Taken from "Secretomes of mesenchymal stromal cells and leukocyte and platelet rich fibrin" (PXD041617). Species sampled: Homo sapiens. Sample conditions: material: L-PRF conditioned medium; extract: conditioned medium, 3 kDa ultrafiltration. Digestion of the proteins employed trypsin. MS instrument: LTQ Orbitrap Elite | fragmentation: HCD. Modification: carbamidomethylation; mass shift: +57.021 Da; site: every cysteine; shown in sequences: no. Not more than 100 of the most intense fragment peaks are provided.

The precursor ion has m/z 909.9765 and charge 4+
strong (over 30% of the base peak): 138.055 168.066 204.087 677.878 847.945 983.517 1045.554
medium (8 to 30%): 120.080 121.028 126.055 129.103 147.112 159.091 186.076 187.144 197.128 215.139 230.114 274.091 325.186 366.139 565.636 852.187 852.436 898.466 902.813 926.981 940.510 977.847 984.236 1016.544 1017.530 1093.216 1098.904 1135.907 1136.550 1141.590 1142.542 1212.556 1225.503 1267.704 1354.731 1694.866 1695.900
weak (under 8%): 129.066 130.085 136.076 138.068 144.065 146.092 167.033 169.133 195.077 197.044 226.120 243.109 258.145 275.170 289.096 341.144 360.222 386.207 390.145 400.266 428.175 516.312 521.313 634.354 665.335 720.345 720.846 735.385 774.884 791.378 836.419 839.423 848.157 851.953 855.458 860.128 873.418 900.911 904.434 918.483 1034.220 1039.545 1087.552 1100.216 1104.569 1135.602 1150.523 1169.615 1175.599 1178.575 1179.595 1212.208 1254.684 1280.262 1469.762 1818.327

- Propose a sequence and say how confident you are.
  - ITQCSVEIQRTLNQLGTPQDSPELRQQLQQK (prob. 99%)

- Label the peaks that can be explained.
  y14²⁺ (847.945), y11²⁺ (677.878), y17²⁺ (983.517), y27³⁺ (1045.554), y16²⁺ (926.981), y28³⁺ (1098.904), a2 (187.144), y24³⁺ (940.510), b3-H2O (325.186), b2 (215.139), y1-H2O (129.103), y14³⁺ (565.636), y26³⁺ (1016.544), y14 (1694.866), y11 (1354.731), y29³⁺ (1141.590), y10 (1267.704), y23³⁺ (902.813), y15²⁺ (898.466), b2-H2O (197.128), y1 (147.112), y19²⁺ (1104.569), y2 (275.170), y2-NH3 (258.145), y14-NH3²⁺ (839.423), int PQD (341.144), y8²⁺ (521.313), int TQC (390.145), y12²⁺ (735.385), b14²⁺ (836.419), int PQDS (428.175), y10²⁺ (634.354), y12 (1469.762), y22³⁺ (860.128), y16-NH3²⁺ (918.483), y4 (516.312), y1-NH3 (130.085), y3-NH3 (386.207)